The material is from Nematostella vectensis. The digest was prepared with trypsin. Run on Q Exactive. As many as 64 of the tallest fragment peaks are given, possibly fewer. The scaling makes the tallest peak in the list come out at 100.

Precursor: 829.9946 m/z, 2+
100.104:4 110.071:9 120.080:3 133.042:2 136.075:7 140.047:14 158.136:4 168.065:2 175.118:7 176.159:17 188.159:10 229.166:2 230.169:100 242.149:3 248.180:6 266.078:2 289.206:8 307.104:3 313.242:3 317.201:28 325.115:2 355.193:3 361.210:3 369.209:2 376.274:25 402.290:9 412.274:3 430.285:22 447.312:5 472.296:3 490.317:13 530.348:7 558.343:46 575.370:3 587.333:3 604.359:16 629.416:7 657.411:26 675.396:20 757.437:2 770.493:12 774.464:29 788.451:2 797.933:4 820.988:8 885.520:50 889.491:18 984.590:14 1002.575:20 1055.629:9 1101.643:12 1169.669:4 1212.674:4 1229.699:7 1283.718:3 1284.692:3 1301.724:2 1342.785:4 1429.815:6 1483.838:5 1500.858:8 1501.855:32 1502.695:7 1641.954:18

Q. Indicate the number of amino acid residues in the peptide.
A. 11 residues long.

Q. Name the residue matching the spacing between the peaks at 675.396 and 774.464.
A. The peaks are 99.068 apart, matching valine (V) with residue mass 99.068.

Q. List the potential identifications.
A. [+229.1629]-SLQVLDVANNK[+229.1629]
Estimated confidence: very high, 99%

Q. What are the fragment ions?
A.
whole tag 230.17
b6 885.52
b3 558.34
y5 774.46
b1 317.20
b4 657.41
y1 376.27
b2 430.29
y7 1002.58
y4 675.40
y6 889.49
y3 604.36
b7 984.59
y2 490.32
y8 1101.64
b5 770.49
a2 402.29
b8 1055.63
a1 289.21
precursor-H2O++ 820.99
a3 530.35
y9 1229.70
a4 629.42
y10 1342.79
b9 1169.67
y9-NH3 1212.67
b10 1283.72
LQ internal 242.15
y3-NH3 587.33
b2-H2O 412.27
y5-NH3 757.44

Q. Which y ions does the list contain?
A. y1, y2, y3, y4, y5, y6, y7, y8, y9 and y10.